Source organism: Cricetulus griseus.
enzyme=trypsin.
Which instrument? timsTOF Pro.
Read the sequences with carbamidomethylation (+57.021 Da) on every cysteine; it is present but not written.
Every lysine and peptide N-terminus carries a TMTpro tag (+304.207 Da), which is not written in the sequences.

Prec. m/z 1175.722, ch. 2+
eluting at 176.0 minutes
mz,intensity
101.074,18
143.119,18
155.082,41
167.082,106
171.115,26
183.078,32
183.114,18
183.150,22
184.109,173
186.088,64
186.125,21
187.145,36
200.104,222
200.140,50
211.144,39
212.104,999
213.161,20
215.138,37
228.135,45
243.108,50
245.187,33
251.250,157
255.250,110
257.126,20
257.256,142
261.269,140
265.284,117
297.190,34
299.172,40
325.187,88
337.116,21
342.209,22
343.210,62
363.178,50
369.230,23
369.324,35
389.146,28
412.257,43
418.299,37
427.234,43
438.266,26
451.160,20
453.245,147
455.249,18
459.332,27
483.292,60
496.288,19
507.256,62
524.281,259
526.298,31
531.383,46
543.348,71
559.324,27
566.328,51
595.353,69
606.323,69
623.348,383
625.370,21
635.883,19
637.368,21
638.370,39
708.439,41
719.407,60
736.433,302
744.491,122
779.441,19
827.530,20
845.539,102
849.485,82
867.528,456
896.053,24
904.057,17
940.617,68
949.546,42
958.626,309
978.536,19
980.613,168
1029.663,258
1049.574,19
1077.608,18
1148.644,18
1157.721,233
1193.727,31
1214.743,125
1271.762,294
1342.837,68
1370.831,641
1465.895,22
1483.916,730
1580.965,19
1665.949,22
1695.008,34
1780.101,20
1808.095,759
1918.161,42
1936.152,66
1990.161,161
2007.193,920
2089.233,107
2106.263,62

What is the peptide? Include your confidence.
LLGGVTIAQGGVLPNIQAVLL
Reliability: secure

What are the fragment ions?
245.187 (y2); 543.348 (y5); 867.528 (y8); 980.613 (y9); 1193.727 (y12); 418.299 (b1); 531.383 (b2); 744.491 (b5); 845.539 (b6); 958.626 (b7); 1029.663 (b8); 1157.721 (b9); 1214.743 (b10); 1271.762 (b11); 1370.831 (b12); 1483.916 (b13); 1580.965 (b14); 1695.008 (b15); 1808.095 (b16); 1936.152 (b17); 2007.193 (b18); 2106.263 (b19); 827.530 (b6-H2O); 940.617 (b7-H2O); 1465.895 (b13-H2O); 1990.161 (b18-NH3); 2089.233 (b19-NH3); 1342.837 (a12); 1780.101 (a16); 183.150 (int. LP-CO); 184.109 (int. PN-CO); 186.088 (int. QG); 187.145 (int. TI-CO); 200.104 (int. AQ); 200.140 (int. NI-CO); 211.144 (int. LP); 212.104 (int. PN); 213.161 (int. VL); 215.138 (int. TI); 228.135 (int. NI); 243.108 (int. QGG); 257.126 (int. AQG); 299.172 (int. QAV); 325.187 (int. LPN); 412.257 (int. IQAV); 453.245 (int. PNIQ); 524.281 (int. PNIQA); 623.348 (int. PNIQAV)

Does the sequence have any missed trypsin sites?
No.

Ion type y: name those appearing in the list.
y2, y5, y8, y9 and y12.

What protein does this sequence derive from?
Histone H2A (LOC100757539, G3I968), residues 97 to 117; number of other genes with the same peptide: 2.

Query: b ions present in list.
b1, b2, b5, b6, b7, b8, b9, b10, b11, b12, b13, b14, b15, b16, b17, b18 and b19.